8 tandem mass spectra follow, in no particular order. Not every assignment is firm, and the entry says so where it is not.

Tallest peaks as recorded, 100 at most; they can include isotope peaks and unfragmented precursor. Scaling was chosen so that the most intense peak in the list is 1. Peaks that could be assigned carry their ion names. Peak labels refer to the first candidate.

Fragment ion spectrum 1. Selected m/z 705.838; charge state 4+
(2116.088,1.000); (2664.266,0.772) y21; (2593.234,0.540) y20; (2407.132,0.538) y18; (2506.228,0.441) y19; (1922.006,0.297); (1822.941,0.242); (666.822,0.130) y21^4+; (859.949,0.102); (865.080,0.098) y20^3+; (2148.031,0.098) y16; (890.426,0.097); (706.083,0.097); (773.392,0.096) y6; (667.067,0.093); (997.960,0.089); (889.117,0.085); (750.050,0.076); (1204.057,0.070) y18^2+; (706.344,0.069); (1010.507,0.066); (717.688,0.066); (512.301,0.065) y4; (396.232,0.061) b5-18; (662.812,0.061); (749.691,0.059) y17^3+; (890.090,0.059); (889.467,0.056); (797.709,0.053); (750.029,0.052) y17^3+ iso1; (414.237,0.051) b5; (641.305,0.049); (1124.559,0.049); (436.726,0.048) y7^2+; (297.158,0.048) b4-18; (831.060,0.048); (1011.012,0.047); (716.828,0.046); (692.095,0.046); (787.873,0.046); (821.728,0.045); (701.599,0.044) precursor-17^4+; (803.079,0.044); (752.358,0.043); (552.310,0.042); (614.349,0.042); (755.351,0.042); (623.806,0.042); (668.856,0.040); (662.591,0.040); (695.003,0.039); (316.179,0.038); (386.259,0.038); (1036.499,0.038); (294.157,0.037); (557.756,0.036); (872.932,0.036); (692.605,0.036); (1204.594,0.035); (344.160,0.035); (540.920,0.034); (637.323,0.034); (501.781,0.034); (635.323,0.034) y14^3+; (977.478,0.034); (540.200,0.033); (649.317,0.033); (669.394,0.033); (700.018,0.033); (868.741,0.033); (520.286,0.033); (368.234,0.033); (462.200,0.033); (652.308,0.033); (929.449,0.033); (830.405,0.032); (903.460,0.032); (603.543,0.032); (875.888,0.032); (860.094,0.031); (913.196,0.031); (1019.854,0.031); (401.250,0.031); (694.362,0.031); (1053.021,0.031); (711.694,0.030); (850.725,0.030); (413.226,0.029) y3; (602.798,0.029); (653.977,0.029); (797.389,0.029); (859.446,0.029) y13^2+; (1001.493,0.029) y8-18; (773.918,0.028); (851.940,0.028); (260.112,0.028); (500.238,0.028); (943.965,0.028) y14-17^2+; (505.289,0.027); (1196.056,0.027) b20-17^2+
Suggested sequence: GVASVC[Carbamidomethyl]VEDWNNRK[Carbamidomethyl]EFVC[Carbamidomethyl]TVTHR (0.40); else GVASVC[Carbamidomethyl]VEDWNNRKE[Carbamidomethyl]FVC[Carbamidomethyl]TVTHR (0.15); else GVASVC[Carbamidomethyl]VE[Carbamidomethyl]DWNNRKEFVC[Carbamidomethyl]TVTHR (0.05); else GVASVC[Carbamidomethyl]VED[Carbamidomethyl]WNNRKEFVC[Carbamidomethyl]TVTHR (0.05)
Same sequence; the site is what is uncertain.

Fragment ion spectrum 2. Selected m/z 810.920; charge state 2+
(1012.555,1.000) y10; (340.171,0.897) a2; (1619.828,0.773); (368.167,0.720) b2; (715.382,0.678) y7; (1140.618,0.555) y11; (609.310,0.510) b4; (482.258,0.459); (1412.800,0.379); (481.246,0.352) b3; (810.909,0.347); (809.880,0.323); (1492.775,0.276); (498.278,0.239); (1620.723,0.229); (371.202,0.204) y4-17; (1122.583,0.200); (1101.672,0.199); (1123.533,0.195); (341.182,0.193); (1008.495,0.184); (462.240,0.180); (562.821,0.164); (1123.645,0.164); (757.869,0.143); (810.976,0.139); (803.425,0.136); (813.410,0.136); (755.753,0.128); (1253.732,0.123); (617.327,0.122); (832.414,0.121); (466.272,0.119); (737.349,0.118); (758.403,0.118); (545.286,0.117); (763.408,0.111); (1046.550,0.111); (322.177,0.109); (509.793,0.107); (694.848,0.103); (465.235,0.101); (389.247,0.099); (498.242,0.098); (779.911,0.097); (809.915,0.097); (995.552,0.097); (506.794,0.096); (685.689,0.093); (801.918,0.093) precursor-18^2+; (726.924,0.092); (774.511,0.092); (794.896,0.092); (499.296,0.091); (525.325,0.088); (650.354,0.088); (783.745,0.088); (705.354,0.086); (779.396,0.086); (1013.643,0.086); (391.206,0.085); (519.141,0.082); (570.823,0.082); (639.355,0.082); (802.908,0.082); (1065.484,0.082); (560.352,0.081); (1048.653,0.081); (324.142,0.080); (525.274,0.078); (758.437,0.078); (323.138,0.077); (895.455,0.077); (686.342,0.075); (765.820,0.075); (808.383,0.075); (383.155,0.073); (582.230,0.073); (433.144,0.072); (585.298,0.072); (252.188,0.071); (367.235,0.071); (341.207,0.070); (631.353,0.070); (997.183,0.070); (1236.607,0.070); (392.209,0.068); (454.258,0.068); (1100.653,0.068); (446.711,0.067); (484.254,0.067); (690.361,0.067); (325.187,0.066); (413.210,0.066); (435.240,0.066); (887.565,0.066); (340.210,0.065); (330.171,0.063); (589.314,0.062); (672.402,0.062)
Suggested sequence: [Carbamidomethyl]-FYIQPLSPTEAAAR (0.40)

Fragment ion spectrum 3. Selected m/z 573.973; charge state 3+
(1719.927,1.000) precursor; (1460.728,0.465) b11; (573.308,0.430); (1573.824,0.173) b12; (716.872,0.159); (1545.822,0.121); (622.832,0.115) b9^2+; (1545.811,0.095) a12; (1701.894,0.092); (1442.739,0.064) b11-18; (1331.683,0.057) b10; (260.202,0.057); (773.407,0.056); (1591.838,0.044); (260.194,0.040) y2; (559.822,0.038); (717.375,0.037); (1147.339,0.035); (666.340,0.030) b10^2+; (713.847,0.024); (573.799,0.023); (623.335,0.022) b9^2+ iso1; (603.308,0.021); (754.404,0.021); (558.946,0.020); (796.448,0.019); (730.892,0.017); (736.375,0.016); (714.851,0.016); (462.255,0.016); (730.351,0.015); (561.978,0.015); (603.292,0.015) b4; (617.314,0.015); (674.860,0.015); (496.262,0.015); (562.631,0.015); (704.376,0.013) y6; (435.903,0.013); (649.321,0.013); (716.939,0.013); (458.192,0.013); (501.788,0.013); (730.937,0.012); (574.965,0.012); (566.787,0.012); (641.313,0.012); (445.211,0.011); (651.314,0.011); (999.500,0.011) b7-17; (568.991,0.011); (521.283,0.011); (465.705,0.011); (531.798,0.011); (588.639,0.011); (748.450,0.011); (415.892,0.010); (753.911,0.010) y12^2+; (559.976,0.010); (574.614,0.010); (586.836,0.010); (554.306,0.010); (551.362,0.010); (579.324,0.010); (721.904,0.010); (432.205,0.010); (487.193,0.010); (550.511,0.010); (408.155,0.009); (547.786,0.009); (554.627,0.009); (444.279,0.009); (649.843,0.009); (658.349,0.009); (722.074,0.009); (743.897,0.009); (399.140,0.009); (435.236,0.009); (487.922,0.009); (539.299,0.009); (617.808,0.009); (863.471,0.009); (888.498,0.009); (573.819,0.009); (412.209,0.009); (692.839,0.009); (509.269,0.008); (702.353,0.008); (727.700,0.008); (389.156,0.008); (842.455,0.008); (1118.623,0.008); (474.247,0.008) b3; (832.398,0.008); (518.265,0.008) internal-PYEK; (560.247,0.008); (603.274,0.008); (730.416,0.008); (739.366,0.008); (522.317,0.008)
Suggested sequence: [Carbamidomethyl]-RPYEKERLDSELK (0.50)

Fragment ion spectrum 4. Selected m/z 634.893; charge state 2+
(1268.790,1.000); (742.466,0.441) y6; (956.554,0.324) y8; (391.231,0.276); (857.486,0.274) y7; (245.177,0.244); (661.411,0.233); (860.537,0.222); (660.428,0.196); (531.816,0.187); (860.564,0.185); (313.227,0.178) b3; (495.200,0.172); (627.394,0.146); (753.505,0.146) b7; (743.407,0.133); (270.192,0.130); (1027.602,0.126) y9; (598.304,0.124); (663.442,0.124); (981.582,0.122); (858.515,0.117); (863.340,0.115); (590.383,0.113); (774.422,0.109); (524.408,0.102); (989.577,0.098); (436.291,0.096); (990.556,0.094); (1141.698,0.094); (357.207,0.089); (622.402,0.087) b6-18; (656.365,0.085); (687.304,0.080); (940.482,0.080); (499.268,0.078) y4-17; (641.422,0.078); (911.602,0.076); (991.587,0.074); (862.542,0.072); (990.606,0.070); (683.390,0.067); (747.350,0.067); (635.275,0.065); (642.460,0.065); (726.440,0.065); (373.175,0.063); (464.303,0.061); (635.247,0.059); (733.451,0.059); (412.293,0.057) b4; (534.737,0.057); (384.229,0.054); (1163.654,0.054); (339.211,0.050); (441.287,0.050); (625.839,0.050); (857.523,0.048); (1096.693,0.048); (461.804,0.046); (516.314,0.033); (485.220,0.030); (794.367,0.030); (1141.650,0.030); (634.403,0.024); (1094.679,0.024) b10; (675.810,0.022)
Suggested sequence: KLAVN[Deamidated]LIPFPR (0.98)
PTMs: deamidation on N5
Calculated monoisotopic mass: 1267.7652 Da
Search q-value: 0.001

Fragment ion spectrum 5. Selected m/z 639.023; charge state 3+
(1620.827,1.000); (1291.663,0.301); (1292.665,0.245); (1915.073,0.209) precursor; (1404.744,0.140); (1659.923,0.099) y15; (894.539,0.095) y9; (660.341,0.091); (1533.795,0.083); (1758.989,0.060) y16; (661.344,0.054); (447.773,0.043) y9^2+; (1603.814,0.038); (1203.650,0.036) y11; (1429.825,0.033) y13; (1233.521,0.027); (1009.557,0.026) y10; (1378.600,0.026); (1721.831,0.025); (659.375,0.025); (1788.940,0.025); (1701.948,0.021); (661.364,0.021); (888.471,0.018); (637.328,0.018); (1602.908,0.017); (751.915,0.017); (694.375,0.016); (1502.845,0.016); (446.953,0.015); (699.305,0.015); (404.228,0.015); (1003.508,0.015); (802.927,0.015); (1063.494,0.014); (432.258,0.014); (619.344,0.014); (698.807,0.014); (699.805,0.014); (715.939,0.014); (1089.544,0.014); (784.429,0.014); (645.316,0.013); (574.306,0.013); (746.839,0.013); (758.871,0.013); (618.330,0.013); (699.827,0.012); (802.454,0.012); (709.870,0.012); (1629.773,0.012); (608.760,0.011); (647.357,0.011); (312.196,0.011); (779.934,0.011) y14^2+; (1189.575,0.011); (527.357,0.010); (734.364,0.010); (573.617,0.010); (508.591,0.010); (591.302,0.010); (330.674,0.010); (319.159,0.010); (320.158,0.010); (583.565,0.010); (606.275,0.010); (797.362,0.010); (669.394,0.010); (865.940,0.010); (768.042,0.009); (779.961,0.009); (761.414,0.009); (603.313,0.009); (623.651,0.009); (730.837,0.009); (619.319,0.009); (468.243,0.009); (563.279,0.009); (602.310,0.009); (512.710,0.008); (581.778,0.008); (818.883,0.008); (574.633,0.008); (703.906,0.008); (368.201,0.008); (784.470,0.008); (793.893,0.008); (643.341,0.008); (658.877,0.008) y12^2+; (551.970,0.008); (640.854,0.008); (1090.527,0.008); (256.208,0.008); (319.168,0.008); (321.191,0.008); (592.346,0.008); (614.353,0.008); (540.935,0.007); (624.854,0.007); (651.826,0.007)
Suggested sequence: GVVTEIIH[Carbamidomethyl]DPGRGAPLAR (0.35)

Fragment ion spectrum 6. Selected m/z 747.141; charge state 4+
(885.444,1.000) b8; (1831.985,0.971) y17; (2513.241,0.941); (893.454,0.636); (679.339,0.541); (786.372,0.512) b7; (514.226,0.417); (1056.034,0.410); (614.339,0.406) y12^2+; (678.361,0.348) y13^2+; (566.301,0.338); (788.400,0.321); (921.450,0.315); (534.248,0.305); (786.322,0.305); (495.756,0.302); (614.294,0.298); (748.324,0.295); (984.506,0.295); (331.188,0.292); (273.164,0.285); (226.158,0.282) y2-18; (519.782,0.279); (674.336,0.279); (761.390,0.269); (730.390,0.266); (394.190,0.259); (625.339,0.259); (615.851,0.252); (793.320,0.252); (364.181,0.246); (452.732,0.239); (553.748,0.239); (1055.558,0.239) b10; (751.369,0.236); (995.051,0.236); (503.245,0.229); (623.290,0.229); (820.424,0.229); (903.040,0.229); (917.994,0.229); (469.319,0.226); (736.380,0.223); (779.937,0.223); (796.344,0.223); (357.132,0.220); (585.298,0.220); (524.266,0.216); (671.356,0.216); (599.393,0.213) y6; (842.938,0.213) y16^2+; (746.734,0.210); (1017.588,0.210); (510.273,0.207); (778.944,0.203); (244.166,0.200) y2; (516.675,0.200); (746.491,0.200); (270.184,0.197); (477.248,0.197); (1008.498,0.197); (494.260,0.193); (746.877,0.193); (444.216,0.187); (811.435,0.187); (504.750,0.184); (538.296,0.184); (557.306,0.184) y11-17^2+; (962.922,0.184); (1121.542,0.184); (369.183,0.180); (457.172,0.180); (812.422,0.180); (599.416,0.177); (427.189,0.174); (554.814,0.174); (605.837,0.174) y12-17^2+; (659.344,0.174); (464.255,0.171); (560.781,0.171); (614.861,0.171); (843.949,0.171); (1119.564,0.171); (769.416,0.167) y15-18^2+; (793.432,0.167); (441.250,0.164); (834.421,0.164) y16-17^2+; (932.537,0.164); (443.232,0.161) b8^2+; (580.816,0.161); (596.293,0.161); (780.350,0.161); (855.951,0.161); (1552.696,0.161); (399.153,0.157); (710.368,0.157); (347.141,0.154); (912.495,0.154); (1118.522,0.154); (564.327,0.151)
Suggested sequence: [Carbamidomethyl]-SKPETGEVIGVFESLQPSDTDLGAKVPK (0.25); else SK[Carbamidomethyl]PETGEVIGVFESLQPSDTDLGAKVPK (0.10)
Same sequence; the site is what is uncertain.

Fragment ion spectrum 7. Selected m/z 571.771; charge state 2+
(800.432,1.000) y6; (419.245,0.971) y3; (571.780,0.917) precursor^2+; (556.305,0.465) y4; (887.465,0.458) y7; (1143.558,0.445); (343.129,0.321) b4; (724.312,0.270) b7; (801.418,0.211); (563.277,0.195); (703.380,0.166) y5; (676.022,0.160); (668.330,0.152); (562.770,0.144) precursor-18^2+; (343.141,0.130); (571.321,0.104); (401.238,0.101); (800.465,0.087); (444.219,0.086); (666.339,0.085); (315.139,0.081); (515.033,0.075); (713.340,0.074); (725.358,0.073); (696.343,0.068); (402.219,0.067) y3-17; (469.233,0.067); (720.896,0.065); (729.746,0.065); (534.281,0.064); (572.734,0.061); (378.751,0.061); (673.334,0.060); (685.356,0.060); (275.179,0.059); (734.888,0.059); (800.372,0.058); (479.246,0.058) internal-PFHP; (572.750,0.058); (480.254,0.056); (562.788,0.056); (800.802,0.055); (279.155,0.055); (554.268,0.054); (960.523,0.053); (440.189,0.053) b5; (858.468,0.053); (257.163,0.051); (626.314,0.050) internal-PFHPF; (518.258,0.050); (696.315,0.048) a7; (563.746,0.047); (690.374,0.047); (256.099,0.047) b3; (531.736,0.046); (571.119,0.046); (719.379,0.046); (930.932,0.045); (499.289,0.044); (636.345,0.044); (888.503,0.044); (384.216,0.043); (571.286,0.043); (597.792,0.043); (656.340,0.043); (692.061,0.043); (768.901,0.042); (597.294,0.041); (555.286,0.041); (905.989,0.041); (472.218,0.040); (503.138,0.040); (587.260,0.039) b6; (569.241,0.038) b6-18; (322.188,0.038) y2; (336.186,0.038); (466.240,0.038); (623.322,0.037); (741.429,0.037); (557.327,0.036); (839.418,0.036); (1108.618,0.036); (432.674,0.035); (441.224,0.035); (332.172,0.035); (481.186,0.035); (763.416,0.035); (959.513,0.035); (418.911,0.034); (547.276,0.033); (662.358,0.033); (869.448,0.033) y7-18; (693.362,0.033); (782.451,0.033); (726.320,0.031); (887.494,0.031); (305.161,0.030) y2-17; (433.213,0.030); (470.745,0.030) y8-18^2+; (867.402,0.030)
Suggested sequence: SN[Ammonia-loss]ASPFHPFR (0.70)

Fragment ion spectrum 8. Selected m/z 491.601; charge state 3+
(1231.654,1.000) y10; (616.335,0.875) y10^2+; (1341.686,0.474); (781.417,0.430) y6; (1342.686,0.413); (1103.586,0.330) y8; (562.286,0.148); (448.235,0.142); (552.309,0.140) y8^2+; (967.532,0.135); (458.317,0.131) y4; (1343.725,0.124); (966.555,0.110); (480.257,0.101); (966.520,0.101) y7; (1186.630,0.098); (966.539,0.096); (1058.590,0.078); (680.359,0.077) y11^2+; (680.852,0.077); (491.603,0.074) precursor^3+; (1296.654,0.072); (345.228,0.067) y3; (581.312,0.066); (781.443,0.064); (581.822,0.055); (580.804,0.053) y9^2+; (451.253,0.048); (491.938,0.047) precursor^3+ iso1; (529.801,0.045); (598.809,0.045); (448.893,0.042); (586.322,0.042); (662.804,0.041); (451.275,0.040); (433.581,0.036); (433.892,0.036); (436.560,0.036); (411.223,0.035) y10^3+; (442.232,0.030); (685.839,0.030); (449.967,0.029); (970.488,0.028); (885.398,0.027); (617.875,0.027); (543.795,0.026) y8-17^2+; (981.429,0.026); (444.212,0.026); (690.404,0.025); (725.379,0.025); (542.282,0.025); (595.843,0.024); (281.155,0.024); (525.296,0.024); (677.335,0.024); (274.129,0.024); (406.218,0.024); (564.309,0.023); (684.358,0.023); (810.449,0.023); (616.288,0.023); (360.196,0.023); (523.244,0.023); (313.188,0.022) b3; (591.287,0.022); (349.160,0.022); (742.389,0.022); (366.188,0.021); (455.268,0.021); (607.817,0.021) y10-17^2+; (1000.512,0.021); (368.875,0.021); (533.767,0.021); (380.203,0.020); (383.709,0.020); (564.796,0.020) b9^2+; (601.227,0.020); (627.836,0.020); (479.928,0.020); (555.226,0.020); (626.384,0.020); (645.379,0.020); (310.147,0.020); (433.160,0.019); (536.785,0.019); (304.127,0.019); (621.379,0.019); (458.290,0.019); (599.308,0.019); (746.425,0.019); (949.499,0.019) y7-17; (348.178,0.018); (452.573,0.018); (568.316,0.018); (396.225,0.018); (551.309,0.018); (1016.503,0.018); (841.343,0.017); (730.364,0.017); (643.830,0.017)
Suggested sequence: LQAGHK[Carbamidomethyl]YC[Carbamidomethyl]LLGR (0.75)

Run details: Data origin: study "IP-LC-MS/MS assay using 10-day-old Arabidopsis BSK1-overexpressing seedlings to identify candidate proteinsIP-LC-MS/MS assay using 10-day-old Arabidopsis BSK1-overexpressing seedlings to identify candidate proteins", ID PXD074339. Organism of origin: Arabidopsis thaliana. The study seeks proteins that interact with the kinase BSK1 in Arabidopsis. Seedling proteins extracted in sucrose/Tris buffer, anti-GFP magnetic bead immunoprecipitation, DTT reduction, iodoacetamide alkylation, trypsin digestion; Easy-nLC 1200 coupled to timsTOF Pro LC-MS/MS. Cleaved with trypsin. MS2 spectra: CID, acquired on timsTOF Pro.